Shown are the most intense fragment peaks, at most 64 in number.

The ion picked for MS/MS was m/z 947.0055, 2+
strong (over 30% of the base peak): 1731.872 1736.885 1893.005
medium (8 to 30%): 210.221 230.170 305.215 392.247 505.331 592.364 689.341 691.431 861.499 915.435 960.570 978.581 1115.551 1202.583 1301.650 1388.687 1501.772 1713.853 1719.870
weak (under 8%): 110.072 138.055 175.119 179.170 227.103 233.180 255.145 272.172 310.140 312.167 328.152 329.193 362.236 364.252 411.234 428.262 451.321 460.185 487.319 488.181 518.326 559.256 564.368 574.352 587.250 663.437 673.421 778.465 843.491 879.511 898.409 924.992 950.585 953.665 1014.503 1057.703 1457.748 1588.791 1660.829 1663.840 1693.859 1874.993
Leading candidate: (+304.21)-SLSVSTVPETC(+57.02)VGPR - 0.99
Mods: a TMTpro tag on the N-terminus and carbamidomethylation on C11
Elemental formula: C74[13C]7H138N20[15N]2O27S
Calculated mass: 1891.9998 Da
Mass error: -1.8 ppm
Explained intensity: 56%
Bonds covered: 12 of 14
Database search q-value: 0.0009
Species: Python bivittatus
Specificity: one end was not made by the enzyme
Peak annotations:
y1: 175.119
internal-PE: 227.103
y2-NH3: 255.145
y2: 272.172
cleaved tag: 305.215
internal-PET-H2O: 310.140
y3-NH3: 312.167
internal-PET: 328.152
y3: 329.193
a1: 364.252
b1: 392.247
y4-NH3: 411.234
y4: 428.262
b2-H2O: 487.319
internal-PETC(+57.02): 488.181
b2: 505.331
a3: 564.368
b3-H2O: 574.352
internal-PETC(+57.02)V: 587.250
b3: 592.364
a4: 663.437
b4-H2O: 673.421
y6: 689.341
b4: 691.431
b5: 778.465
b6-H2O: 861.499
b6: 879.511
y8-NH3: 898.409
y8: 915.435
a7: 950.585
b7-H2O: 960.570
b7: 978.581
y9: 1014.503
y10: 1115.551
y11: 1202.583
y12: 1301.650
y13: 1388.687
y14: 1501.772
prec: 1893.005

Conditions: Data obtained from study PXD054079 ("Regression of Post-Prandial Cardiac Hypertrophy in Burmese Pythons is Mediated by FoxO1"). Sample source (organism): Python bivittatus. Enzyme: trypsin. The instrument used was Q Exactive HF-X. Fragments with a clear isotope pattern were recalculated as singly charged ions.